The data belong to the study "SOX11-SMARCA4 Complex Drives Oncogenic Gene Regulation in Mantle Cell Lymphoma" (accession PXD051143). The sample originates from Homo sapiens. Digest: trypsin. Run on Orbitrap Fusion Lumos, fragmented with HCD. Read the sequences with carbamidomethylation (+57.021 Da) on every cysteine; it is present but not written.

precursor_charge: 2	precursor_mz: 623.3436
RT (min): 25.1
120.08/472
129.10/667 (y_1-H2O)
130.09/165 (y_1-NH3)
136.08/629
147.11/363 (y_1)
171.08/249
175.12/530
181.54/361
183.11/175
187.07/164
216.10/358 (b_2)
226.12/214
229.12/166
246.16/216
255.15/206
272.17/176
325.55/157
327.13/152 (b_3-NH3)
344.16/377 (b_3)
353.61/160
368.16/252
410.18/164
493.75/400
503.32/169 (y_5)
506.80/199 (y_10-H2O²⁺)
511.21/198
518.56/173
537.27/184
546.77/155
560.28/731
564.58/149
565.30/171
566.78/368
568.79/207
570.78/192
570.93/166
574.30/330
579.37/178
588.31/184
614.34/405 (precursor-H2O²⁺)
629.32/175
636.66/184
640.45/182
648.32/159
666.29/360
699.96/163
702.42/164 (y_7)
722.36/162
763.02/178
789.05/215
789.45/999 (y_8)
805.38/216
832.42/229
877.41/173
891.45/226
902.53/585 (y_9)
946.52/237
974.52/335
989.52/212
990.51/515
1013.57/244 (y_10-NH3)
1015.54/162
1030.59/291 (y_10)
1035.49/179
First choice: TNQLSQATALAK
Confidence in the match: confident, 99%
Mods: none; Elemental formula: C52H92N16O19; Monoisotopic mass: 1244.6725 Da; Error: +0.1 ppm; Matched intensity: 29%; Bonds covered: 6 of 11; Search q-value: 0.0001; Protein's organism: Homo sapiens; Neutral mass: 1244.673 Da; Residues the ladder does not order: T1-N2, Q6-A7, T8-A11